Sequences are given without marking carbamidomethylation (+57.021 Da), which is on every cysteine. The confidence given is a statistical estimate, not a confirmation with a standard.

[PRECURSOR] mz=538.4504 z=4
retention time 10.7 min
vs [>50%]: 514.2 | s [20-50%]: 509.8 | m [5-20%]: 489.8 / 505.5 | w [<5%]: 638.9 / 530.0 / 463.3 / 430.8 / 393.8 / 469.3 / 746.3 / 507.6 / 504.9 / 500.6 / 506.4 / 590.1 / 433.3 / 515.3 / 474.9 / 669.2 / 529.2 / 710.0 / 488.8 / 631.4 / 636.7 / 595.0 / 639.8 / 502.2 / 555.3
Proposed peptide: KEEDEDES(+79.97)DEDDHHVSR
Match probability: 70%
Not ruled out: KEEDEDESDEDDHHVS(+79.97)R (prob. 25%)
From protein: Histidine-rich calcium-binding protein (Hrc, Q9WVE4)
Position in protein: 317-333
Taxon: Mus musculus
Assigned peaks for the first candidate:
m/z 469.3: y11^3+
m/z 514.2: parent-H3PO4^4+
m/z 638.9: y10^2+
m/z 746.3: b6

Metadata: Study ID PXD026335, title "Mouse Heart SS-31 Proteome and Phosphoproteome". Sample species: Mus musculus. Sample details: material: heart; extract: phosphopeptide enrichment (Fe-IMAC); method: LTQ Orbitrap Velos, CID ion trap MS/MS. The proteins underwent trypsin digestion. The method of fragmentation was CID. Fragment masses are of low resolution, good to about 0.5 m/z.